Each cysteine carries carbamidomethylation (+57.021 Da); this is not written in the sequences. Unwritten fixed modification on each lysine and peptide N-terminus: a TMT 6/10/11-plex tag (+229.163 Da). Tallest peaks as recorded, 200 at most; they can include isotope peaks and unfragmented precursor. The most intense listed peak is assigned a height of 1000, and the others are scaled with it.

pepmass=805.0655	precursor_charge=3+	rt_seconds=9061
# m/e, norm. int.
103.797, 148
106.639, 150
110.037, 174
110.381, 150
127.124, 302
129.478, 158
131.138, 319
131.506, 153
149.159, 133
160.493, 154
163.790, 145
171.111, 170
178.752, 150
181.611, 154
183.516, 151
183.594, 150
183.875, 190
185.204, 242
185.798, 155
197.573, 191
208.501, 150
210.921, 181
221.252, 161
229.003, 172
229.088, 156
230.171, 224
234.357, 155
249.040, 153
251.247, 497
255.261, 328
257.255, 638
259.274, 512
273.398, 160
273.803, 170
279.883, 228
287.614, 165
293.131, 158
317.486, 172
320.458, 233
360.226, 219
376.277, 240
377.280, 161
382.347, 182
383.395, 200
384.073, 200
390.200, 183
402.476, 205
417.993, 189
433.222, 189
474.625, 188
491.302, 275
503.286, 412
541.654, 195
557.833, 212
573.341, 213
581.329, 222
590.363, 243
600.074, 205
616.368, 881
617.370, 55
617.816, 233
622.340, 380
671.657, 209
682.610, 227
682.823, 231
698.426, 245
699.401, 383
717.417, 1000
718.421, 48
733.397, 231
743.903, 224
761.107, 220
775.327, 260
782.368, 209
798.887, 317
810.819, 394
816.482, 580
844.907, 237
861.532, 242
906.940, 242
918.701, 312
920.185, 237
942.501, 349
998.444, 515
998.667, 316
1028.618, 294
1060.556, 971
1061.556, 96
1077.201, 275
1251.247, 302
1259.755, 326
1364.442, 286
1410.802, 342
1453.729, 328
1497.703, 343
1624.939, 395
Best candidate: CLLTVEDQNISECMDK, 0.99
Theoretical neutral mass: 2412.1741 Da
Error: +0.3 ppm
Explained intensity: 28%
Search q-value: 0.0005
Species: Mytilus galloprovincialis
Fragment matches: y1 +K = 376.28, y2 +D = 491.30, y3 +M = 622.34, y4 +C = 782.37, y6 +SE = 998.44, b1 +C = 390.20, b2 +L = 503.29, b3 +L = 616.37, b4 +T = 717.42, b5 +V = 816.48, b7 +ED = 1060.56, b4-H2O = 699.40, intact tag = 230.17, reporter = 127.12, reporter = 131.14, b3 isotope = 617.37, b4 isotope = 718.42, b7 isotope = 1061.56

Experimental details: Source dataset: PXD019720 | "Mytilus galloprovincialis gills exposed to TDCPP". The material is from Mytilus galloprovincialis. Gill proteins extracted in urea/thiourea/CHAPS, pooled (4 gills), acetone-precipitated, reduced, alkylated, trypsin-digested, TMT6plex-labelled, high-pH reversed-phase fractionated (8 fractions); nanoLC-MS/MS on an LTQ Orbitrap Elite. Sample details: run type: fraction series; material: gills; mixed conditions: control, solvent control (acetone) and TDCPP 10 µg/L at 7 and 28 days; extract: high pH reversed-phase peptide fraction; fraction: fraction 3. Protease: trypsin. The measurements were made on LTQ Orbitrap Elite.